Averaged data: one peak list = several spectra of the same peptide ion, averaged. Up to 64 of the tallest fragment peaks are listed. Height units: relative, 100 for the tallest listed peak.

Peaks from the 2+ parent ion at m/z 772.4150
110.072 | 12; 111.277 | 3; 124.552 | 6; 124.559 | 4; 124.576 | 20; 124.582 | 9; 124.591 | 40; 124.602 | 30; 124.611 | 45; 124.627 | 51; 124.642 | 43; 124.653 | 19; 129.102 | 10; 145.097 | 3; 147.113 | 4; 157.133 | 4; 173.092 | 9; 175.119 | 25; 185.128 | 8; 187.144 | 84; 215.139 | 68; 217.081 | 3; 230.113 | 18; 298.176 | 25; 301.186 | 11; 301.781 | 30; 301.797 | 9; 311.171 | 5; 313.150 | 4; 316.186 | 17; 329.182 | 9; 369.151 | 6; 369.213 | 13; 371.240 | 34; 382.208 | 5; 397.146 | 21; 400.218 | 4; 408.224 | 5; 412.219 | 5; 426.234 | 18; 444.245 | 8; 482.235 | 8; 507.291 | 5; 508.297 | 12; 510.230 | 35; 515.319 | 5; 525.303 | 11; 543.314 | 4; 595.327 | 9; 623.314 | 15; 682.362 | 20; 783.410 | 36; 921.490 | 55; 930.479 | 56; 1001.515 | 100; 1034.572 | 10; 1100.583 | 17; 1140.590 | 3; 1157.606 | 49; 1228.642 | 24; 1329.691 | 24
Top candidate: TLTAGVAFTSSHPVR
Estimated confidence: very high
Other candidates: none in contention
Mods: none; Chemical formula: C68H110N20O21; Monoisotopic mass: 1542.8154 Da; From protein: Mating pair stabilization protein TraN (traN, P24082); Position in protein: 249-263; Order taken from the database: T1-L2, P13-V14
Assignments: 110.072 [Imm-H] | 145.097 [int TA-CO] | 173.092 [int TA] | 175.119 [y_1] | 187.144 [a_2] | 215.139 [b_2] | 230.113 [int TAG] | 298.176 [b_3-H2O] | 316.186 [b_3] | 329.182 [int TAGV] | 369.213 [b_4-H2O] | 371.240 [y_3] | 426.234 [b_5-H2O] | 444.245 [b_5] | 508.297 [y_4] | 515.319 [a_6] | 525.303 [b_6-H2O] | 543.314 [b_6] | 595.327 [y_5] | 682.362 [y_6] | 783.410 [y_7] | 930.479 [y_8] | 1001.515 [y_9] | 1100.583 [y_10] | 1157.606 [y_11] | 1228.642 [y_12] | 1329.691 [y_13]

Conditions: The sample material stems from Escherichia coli. The technique used to fragment the peptides was HCD.